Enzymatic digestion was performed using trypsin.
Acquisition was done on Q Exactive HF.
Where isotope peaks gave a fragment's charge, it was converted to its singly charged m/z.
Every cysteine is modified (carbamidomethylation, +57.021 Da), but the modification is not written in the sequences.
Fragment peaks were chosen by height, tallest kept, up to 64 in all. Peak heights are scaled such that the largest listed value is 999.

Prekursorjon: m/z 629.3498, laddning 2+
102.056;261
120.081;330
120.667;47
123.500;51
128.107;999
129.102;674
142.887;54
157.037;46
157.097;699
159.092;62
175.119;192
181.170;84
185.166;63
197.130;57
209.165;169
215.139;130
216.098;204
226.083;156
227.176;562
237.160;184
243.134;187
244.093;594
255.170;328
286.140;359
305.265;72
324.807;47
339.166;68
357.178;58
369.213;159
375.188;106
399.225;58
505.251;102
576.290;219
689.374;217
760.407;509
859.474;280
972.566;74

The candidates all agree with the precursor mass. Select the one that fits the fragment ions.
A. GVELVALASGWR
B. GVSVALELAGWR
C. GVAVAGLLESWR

A fits best.

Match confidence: confident, 99%
Peak assignments: 102.056 imm. E; 129.102 a2; 157.097 b2; 159.092 imm. W; 175.119 y1; 215.139 internal EL-CO; 216.098 internal ASG; 243.134 internal EL; 286.140 b3; 399.225 b4; 505.251 y4; 576.290 y5; 689.374 y6; 760.407 y7; 859.474 y8; 972.566 y9